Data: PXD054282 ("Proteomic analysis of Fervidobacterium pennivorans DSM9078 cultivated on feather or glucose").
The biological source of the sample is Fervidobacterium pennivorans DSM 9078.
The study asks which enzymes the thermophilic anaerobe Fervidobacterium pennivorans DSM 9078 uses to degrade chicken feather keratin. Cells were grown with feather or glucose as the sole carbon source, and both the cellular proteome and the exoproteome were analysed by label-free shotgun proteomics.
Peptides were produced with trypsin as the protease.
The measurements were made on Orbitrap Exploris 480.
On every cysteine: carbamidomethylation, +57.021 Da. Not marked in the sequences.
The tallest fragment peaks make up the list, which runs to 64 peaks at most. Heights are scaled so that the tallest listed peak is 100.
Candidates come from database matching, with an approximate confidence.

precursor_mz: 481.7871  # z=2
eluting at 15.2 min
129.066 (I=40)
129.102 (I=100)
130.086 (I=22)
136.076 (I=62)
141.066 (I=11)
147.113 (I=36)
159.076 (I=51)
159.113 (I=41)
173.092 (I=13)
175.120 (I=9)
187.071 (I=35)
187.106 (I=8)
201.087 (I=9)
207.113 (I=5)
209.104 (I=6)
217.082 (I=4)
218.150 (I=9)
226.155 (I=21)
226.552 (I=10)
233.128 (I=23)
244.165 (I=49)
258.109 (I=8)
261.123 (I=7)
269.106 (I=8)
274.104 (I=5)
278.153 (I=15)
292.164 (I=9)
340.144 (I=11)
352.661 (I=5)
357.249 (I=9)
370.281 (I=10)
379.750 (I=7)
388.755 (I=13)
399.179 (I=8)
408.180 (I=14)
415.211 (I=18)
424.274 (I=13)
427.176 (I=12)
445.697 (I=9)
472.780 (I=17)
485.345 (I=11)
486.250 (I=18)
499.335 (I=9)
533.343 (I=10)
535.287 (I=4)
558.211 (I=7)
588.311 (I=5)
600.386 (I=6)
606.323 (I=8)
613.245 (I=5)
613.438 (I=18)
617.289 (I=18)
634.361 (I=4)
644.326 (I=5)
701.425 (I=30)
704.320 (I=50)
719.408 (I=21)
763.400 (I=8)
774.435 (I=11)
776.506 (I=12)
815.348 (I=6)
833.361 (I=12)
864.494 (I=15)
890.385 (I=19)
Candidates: {"DAYKKLPK": 0.99}
PTMs: none | Precursor error: -0.0 ppm | Intensity explained: 49% | Bond coverage: 7 of 7 | Organism: Fervidobacterium pennivorans
Fragment annotation:
mz,ion
129.102,y1-H2O
130.086,y1-NH3
136.076,imm Y
147.113,y1
159.076,a2
187.071,b2
226.155,y2-H2O
244.165,y2
357.249,y3
370.281,internal KKL
388.755,y6 2+
424.274,y7 2+
472.780,parent-H2O 2+
485.345,y4
533.343,internal YKKL
588.311,b5-H2O
606.323,b5
613.438,y5
719.408,b6
776.506,y6